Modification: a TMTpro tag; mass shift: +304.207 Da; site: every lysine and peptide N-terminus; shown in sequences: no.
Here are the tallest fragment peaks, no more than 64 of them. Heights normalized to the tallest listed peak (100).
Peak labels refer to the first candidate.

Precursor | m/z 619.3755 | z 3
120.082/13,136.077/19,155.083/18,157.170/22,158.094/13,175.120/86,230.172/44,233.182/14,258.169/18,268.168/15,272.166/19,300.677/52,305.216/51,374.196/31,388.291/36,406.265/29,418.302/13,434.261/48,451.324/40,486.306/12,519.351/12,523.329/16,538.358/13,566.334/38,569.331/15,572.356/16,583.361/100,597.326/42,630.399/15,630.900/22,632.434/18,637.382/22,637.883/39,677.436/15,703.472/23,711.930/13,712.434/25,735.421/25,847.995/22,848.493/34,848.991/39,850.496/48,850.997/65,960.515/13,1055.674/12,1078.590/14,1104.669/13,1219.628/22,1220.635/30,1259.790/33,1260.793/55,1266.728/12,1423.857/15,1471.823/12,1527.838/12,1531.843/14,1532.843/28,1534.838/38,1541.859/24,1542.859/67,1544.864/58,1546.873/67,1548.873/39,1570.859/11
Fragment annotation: 175.120 = y1+ +R | 486.306 = y4+ +PTL | 583.361 = y5+ +P | 1259.790 = y8+ +PFK | 630.399 = y8++ | 711.930 = y9++ +Y | 434.261 = b1+ +E | 597.326 = b2+ +Y | 637.382 = b5++ +PFK | 158.094 = y1-NH3+ | 566.334 = y5-NH3+ | 406.265 = a1+ | 569.331 = a2+ | 677.436 = internal-PFK | 120.082 = imm F | 136.077 = imm Y | 305.216 = whole tag | 630.900 = y8++ iso1
Peptide call: EYPFKPPTLR - 99%
PTMs: only the fixed ones; Formula: C76[13C]14H140N16[15N]4O21; Precursor error: +10.4 ppm; Matched intensity: 31%; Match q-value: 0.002; Protein: Ubiquitin/ISG15-conjugating enzyme E2 L6 (Ube2l6, Q9QZU9); Residues: 60-69; Taxon: Mus musculus; Order taken from the database: P3-K5, P7-L9

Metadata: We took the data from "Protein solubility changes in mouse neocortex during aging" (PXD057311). Material from Mus musculus was analysed. Conditions of this sample: run type: fraction series; material: neocortex; fraction: basic pH fraction 20. The proteins were cleaved with trypsin. The fragmentation method was HCD, and the measurements were made on Orbitrap Exploris 480.